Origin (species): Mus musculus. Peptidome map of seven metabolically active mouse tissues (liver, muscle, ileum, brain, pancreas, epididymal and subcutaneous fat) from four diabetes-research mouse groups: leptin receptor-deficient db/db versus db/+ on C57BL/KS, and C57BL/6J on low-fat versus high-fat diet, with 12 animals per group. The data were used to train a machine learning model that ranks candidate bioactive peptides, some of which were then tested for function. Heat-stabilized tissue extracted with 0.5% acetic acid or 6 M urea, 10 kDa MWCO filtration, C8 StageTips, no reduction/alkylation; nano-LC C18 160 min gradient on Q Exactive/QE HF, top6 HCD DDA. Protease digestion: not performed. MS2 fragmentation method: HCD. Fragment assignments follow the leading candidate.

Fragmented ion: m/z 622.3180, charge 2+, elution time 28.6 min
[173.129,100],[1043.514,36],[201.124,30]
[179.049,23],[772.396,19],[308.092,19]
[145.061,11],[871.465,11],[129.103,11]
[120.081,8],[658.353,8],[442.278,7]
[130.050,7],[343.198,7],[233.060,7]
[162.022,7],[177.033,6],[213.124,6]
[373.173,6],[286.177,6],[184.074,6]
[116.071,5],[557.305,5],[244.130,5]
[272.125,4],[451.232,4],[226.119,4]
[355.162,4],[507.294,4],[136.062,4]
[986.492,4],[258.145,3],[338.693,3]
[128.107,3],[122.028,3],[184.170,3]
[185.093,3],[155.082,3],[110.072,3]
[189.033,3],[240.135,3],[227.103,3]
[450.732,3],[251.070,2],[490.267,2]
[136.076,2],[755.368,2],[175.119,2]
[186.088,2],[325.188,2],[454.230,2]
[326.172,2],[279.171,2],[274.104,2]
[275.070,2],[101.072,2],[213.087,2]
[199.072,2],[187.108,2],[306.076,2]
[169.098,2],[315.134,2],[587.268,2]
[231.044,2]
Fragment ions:
286.18  y3+ +PGL
442.28  y4+ +R
557.31  y5+ +D
658.35  y6+ +T
772.40  y7+ +N
871.47  y8+ +V
986.49  y9+ +D
1043.51  y10+ +G
201.12  b2+ +TV
258.15  b3+ +G
373.17  b4+ +D
755.37  y7-NH3+
240.14  b3-H2O+
355.16  b4-H2O+
454.23  b5-H2O+
173.13  a2+
155.08  int. PG
272.13  int. VGD
Peptide call: TVGDVNTDRPGL
Reliability: secure, 99%
Modifications: none
Molecular formula: C51H86N16O20
Share of listed intensity explained: 55%
Bonds covered: 8 of 11
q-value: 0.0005
From protein: Acyl-CoA-binding protein (Dbi, P31786)
Taxon: Mus musculus
Precursor neutral mass: 1242.621 Da
Order taken from the database: T1-V2, P10-L12